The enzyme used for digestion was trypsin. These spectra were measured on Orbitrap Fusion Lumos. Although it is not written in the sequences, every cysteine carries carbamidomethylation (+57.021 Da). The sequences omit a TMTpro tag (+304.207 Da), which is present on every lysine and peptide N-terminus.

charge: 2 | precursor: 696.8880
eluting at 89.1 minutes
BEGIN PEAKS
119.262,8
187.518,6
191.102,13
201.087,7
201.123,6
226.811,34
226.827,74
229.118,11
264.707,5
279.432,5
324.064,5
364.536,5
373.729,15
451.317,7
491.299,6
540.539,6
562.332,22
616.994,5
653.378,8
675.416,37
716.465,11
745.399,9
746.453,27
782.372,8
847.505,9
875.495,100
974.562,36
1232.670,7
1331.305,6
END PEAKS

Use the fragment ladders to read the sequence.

A neutral mass of 1391.761 Da follows from the precursor at m/z 696.8880 with charge 2+.

b ions read from the N-terminal end; the starting point is a proton (1.007):
b1 491.299: +490.292 = W with the terminal +304.21
b2 562.332: +71.033 = A
b3 675.416: +113.084 = L/I
b4 746.453: +71.037 = A
b5 875.495: +129.042 = E
b6 974.562: +99.067 = V
Last b -> MH+ - H2O (whole peptide): 400.20 = an unread stretch

These singly charged ions give only part of the sequence: WALAEV[400.20 Da]. Leu and Ile weigh the same, so both are written L.

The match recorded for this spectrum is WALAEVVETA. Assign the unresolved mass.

VETA accounts for the 400.20 gap (calc. 400.196).
Its calculated mass is 1391.762 Da, and the precursor gives 1391.761.

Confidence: confident
Peaks accounted for:
191.102	y2
201.087	internal AE
201.123	internal EV-28
229.118	internal EV
491.299	b1
562.332	b2
675.416	b3
746.453	b4
847.505	a5
875.495	b5
974.562	b6